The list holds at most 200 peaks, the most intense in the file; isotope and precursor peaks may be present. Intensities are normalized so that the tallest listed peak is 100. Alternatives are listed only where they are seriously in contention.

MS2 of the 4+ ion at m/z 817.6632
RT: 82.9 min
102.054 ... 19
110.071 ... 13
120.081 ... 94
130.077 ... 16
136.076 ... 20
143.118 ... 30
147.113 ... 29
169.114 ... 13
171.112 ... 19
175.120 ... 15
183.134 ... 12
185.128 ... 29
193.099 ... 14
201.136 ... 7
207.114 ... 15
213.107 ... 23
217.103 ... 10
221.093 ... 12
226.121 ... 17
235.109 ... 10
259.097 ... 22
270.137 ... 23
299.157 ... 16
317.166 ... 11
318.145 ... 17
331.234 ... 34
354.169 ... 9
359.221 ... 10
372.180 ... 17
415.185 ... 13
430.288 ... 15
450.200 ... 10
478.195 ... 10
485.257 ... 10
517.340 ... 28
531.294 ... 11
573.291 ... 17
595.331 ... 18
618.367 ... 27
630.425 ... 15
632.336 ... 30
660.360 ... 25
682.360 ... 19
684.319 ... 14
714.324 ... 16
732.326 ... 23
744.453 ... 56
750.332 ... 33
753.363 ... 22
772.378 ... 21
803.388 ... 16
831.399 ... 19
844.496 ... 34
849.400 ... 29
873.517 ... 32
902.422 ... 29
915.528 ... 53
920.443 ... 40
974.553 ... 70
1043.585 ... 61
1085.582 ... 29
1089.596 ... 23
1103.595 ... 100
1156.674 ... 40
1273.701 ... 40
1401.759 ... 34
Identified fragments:
  147.113 y1
  331.234 y3
  517.340 y5
  630.425 y6
  974.553 y9
  1103.595 y10
  1273.701 y12
  1401.759 y14
  235.109 b2
  750.332 b7
  849.400 b8
  920.443 b9
  1085.582 y10-H2O
  318.145 b3-H2O
  732.326 b7-H2O
  902.422 b9-H2O
  207.114 a2
  143.118 internal-AV-CO
  171.112 internal-AV
  185.128 internal-AL
  415.185 internal-VDEA
  102.054 immonium E
  120.081 immonium F
Putative peptide: FSTVDEAVALANDSEFGLGAGIETENISVALK, probability 0.45; FSTVDEAVALANDSEFGLGAGIETENLSVALK, probability 0.45
The I/L forms fit the peaks equally well.
Probable second peptide in the scan: DGTGFLQAVLTGDLAR, charge 2, m/z 817.43; its peaks: y1 175.120, b5 478.195, y6 632.336, y9 915.528, y10 1043.585, y11 1156.674

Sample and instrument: Cleavage enzyme: trypsin.